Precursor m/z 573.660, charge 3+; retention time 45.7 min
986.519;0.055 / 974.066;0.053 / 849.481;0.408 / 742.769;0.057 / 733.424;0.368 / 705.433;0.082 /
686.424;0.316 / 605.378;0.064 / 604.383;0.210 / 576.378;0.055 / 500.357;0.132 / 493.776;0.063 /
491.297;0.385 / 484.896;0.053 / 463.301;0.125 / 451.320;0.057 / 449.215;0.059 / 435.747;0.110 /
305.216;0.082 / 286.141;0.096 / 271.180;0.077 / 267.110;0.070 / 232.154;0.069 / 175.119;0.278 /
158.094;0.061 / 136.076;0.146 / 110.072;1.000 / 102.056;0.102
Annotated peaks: 175.119 is y1 +R | 500.357 is y4 +VLI | 686.424 is y6 +GE | 849.481 is y7 +Y | 493.776 is y8++ +H | 491.297 is b1 +(tmtpro)-W | 604.383 is b2 +I | 733.424 is b3 +E | 435.747 is b4++ +H | 158.094 is y1-NH3 | 271.180 is y2-NH3 | 463.301 is a1 | 576.378 is a2 | 705.433 is a3 | 267.110 is internal EH | 286.141 is internal GEV | 102.056 is Imm-E | 110.072 is Imm-H | 136.076 is Imm-Y | 305.216 is cleaved tag
Sequence: (tmtpro)-WIEHYGEVLIR
Conf.: secure, 99%
Also possible: -
Formula: C75[13C]7H124N18[15N]2O20
Matched intensity: 90%
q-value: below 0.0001
Source protein: Oxysterol-binding protein (Osbpl7, A2A716)
Location: 645-655
Taxon: Mus musculus

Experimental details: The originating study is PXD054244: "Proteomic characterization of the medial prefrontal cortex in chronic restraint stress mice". The sample material stems from Mus musculus. Experimental condition: material: medial prefrontal cortex. The digest was prepared with trypsin. Spectra from Orbitrap Fusion Lumos.